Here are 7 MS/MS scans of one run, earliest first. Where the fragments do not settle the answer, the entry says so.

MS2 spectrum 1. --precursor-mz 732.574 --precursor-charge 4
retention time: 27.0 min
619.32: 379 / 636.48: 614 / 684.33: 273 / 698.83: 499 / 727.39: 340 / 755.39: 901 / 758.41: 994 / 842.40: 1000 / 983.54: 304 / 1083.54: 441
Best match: EAEGSHGEGKAEAPT[+79.9663]PDTQLDTEQPPR (prob. 0.30) or EAEGS[+79.9663]HGEGKAEAPTPDTQLDTEQPPR (prob. 0.25)
These differ only in where the modification sits.
Fragment assignments (best match):
619.32: 379 (unknown) / 636.48: 614 (unknown) / 684.33: 273 (unknown) / 698.83: 499 (y12(2+)) / 727.39: 340 (y6) / 755.39: 901 (unknown) / 758.41: 994 (unknown) / 842.40: 1000 (y7) / 983.54: 304 (unknown) / 1083.54: 441 (y9)

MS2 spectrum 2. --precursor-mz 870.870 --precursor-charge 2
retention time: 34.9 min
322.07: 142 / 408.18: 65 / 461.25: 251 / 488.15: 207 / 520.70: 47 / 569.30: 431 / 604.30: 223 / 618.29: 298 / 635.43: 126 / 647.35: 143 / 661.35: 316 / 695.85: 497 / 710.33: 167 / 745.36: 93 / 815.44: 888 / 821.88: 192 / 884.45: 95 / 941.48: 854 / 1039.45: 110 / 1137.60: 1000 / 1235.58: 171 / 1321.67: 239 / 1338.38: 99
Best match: GPS[+79.9663]PSPVGS[+79.9663]PASVAQSR (prob. 0.90)
Chemical formula: C66H111N21O30P2
Calculated mass: 1739.7281 Da
Order not shown by the fragments: G1-S3, P4-S5, P6-V7, G8-S9, P10-A11, S12-V13, A14-R17
Fragment assignments:
322.07: 142 (b3) / 408.18: 65 (b5-98) / 461.25: 251 (y4) / 488.15: 207 (b5-18) / 520.70: 47 (unknown) / 569.30: 431 (y12-98(2+)) / 604.30: 223 (b7-98) / 618.29: 298 (y12(2+)) / 635.43: 126 (unknown) / 647.35: 143 (y6) / 661.35: 316 (y14-98(2+)) / 695.85: 497 (unknown) / 710.33: 167 (y14(2+)) / 745.36: 93 (unknown) / 815.44: 888 (y8) / 821.88: 192 (p-98(2+)) / 884.45: 95 (y9-98) / 941.48: 854 (y10-98) / 1039.45: 110 (y10) / 1137.60: 1000 (y12-98) / 1235.58: 171 (y12) / 1321.67: 239 (y14-98) / 1338.38: 99 (unknown)

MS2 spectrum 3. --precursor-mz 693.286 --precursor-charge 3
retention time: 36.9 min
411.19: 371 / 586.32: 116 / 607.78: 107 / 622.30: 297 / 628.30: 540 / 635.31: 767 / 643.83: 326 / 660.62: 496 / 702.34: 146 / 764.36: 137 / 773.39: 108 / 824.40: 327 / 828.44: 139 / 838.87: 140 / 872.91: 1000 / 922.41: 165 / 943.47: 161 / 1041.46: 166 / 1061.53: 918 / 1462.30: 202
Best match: HPS[+79.9663]Y[+79.9663]RSEPSLEPESFR (prob. 0.40) or HPS[+79.9663]YRS[+79.9663]EPSLEPESFR (prob. 0.40) or HPSY[+79.9663]RS[+79.9663]EPSLEPESFR (prob. 0.05)
These differ only in where the modification sits.
Fragment assignments (best match):
411.19: 371 (unknown) / 586.32: 116 (unknown) / 607.78: 107 (unknown) / 622.30: 297 (unknown) / 628.30: 540 (unknown) / 635.31: 767 (y5) / 643.83: 326 (unknown) / 660.62: 496 (p-98(3+)) / 702.34: 146 (unknown) / 764.36: 137 (y6) / 773.39: 108 (unknown) / 824.40: 327 (unknown) / 828.44: 139 (unknown) / 838.87: 140 (y13(2+)) / 872.91: 1000 (unknown) / 922.41: 165 (unknown) / 943.47: 161 (unknown) / 1041.46: 166 (unknown) / 1061.53: 918 (y9) / 1462.30: 202 (unknown)

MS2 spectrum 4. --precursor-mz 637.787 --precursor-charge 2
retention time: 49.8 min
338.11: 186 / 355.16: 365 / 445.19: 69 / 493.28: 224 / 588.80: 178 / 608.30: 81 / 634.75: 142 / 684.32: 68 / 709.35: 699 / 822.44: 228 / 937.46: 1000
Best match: S[+79.9663]GIDITDFQAK (prob. 0.99)
Chemical formula: C52H84N13O22P
Calculated mass: 1273.5591 Da
Order not shown by the fragments: S1-I3, F8-K11
Fragment assignments:
338.11: 186 (b3) / 355.16: 365 (b4-98) / 445.19: 69 (unknown) / 493.28: 224 (y4) / 588.80: 178 (p-98(2+)) / 608.30: 81 (y5) / 634.75: 142 (unknown) / 684.32: 68 (b7-98) / 709.35: 699 (y6) / 822.44: 228 (y7) / 937.46: 1000 (y8)

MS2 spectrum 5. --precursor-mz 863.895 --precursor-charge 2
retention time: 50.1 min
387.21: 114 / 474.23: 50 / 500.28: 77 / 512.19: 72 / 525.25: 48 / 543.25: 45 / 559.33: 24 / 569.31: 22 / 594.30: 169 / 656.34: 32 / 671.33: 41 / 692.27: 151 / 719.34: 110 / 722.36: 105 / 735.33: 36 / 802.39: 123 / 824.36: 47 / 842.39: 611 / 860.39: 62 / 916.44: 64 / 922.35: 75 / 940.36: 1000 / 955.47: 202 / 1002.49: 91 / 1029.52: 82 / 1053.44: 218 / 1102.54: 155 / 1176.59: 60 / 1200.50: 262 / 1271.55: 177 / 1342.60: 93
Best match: LSSPAAFLPAC[+57.0215]NS[+79.9663]PSK (prob. 0.65) or LSSPAAFLPAC[+57.0215]NSPS[+79.9663]K (prob. 0.25)
These differ only in where the modification sits.
Fragment assignments (best match):
387.21: 114 (unknown) / 474.23: 50 (unknown) / 500.28: 77 (internal PAAFL) / 512.19: 72 (unknown) / 525.25: 48 (unknown) / 543.25: 45 (unknown) / 559.33: 24 (unknown) / 569.31: 22 (unknown) / 594.30: 169 (unknown) / 656.34: 32 (b7-18) / 671.33: 41 (y13-98(2+)) / 692.27: 151 (unknown) / 719.34: 110 (unknown) / 722.36: 105 (unknown) / 735.33: 36 (unknown) / 802.39: 123 (unknown) / 824.36: 47 (unknown) / 842.39: 611 (y8-98) / 860.39: 62 (unknown) / 916.44: 64 (unknown) / 922.35: 75 (y8-18) / 940.36: 1000 (y8) / 955.47: 202 (y9-98) / 1002.49: 91 (unknown) / 1029.52: 82 (unknown) / 1053.44: 218 (y9) / 1102.54: 155 (y10-98) / 1176.59: 60 (unknown) / 1200.50: 262 (y10) / 1271.55: 177 (y11) / 1342.60: 93 (y12)

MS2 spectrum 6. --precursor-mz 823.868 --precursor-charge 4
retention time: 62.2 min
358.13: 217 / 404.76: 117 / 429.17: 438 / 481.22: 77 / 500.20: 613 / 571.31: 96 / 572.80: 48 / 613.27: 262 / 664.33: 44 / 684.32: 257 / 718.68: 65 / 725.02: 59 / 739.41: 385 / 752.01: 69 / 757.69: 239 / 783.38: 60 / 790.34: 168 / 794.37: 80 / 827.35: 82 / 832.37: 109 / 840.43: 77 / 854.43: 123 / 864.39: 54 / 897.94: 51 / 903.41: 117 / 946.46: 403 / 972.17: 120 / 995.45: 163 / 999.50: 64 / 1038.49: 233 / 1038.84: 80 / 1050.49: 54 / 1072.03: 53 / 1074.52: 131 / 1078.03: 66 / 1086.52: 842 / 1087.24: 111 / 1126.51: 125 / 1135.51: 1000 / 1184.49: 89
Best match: [+42.0106]-ADEAALALQPGGS[+79.9663]PSAAGADREAASS[+79.9663]PAGEPLR (prob. 0.70) or [+42.0106]-ADEAALALQPGGS[+79.9663]PSAAGADREAAS[+79.9663]SPAGEPLR (prob. 0.15)
These differ only in where the modification sits.
Fragment assignments (best match):
358.13: 217 (unknown) / 404.76: 117 (unknown) / 429.17: 438 (b4) / 481.22: 77 (unknown) / 500.20: 613 (b5) / 571.31: 96 (y5) / 572.80: 48 (unknown) / 613.27: 262 (b6) / 664.33: 44 (unknown) / 684.32: 257 (b7) / 718.68: 65 (unknown) / 725.02: 59 (unknown) / 739.41: 385 (y7) / 752.01: 69 (unknown) / 757.69: 239 (unknown) / 783.38: 60 (y16-98(2+)) / 790.34: 168 (unknown) / 794.37: 80 (unknown) / 827.35: 82 (unknown) / 832.37: 109 (y16(2+)) / 840.43: 77 (unknown) / 854.43: 123 (y18-98(2+)) / 864.39: 54 (unknown) / 897.94: 51 (y19-98(2+)) / 903.41: 117 (y18(2+)) / 946.46: 403 (y20-98(2+)) / 972.17: 120 (unknown) / 995.45: 163 (y20(2+)) / 999.50: 64 (unknown) / 1038.49: 233 (unknown) / 1038.84: 80 (unknown) / 1050.49: 54 (unknown) / 1072.03: 53 (unknown) / 1074.52: 131 (unknown) / 1078.03: 66 (unknown) / 1086.52: 842 (unknown) / 1087.24: 111 (unknown) / 1126.51: 125 (unknown) / 1135.51: 1000 (y11) / 1184.49: 89 (y24(2+))

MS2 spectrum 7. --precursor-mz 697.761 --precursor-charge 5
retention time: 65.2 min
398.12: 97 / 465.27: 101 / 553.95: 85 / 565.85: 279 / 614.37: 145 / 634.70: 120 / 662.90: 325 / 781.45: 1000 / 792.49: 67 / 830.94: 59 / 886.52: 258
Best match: ILEGPQQSLSGS[+79.9663]PLQPIPAS[+79.9663]PPPQIPPGLRPR (prob. 0.40) or ILEGPQQS[+79.9663]LSGSPLQPIPAS[+79.9663]PPPQIPPGLRPR (prob. 0.10) or ILEGPQQSLS[+79.9663]GSPLQPIPAS[+79.9663]PPPQIPPGLRPR (prob. 0.10)
These differ only in where the modification sits.
Fragment assignments (best match):
398.12: 97 (unknown) / 465.27: 101 (unknown) / 553.95: 85 (unknown) / 565.85: 279 (y10(2+)) / 614.37: 145 (y11(2+)) / 634.70: 120 (unknown) / 662.90: 325 (y12(2+)) / 781.45: 1000 (y15-98(2+)) / 792.49: 67 (y7) / 830.94: 59 (unknown) / 886.52: 258 (y17-98(2+))

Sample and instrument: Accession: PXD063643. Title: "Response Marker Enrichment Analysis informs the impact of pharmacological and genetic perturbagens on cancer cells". Species: Homo sapiens. Sample details: strain: MV4-11; material: acute myeloid leukaemia cell line cells; health: acute myeloid leukaemia; treatment: cytarabine; dose: 2 µM; time: 24 h; extract: phosphopeptide enrichment (TiO2). The sample was digested using trypsin. The peptides were measured on Q Exactive.